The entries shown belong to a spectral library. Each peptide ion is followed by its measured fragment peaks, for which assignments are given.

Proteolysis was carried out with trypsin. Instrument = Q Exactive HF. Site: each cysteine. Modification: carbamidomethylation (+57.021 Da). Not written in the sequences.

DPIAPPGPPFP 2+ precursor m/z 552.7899
[86.097:349] [L/I immonium]
[110.071:29]
[116.071:1000] [y1]
[120.081:57] [F immonium]
[126.055:19]
[127.087:20] [int. PG-CO]
[129.102:17]
[141.102:16] [int. AP-CO]
[155.081:43] [int. PG]
[165.065:15]
[167.118:15] [int. PP-CO]
[169.097:16] [int. AP]
[183.149:59] [int. PI-CO]
[185.092:49] [a2]
[195.113:34] [int. PP]
[196.060:15]
[211.144:34] [int. PI]
[212.140:22]
[213.086:96] [b2]
[217.133:81]
[223.155:23]
[224.138:14]
[245.128:72] [y2-H2O]
[252.133:354] [int. PPG]
[263.137:47] [y2]
[270.143:26]
[282.181:27] [int. PIA]
[284.123:14]
[298.176:14] [a3]
[308.160:102] [b3-H2O]
[314.185:21]
[323.170:34] [int. APPG]
[324.670:13]
[326.170:146] [b3]
[342.180:52] [y3-H2O]
[349.187:40] [int. PPGP]
[360.193:35] [y3]
[367.156:48]
[369.213:18] [a4]
[371.206:37]
[379.196:16] [b4-H2O]
[397.207:164] [b4]
[399.201:34] [int. GPPF]
[446.237:14] [int. PPGPP]
[457.245:124] [y4]
[463.264:22]
[464.213:16]
[468.261:33]
[494.262:27] [b5]
[496.254:63] [int. PGPPF]
[565.312:286]
[593.307:241] [int. PPGPPF]
[611.317:59] [y6]
[620.335:13] [a7]
[636.348:21]
[648.333:428] [b7]
[664.340:32]
[708.367:179] [y7]
[717.388:13] [a8]
[745.391:27] [b8]
Assignment confidence: confident, 99%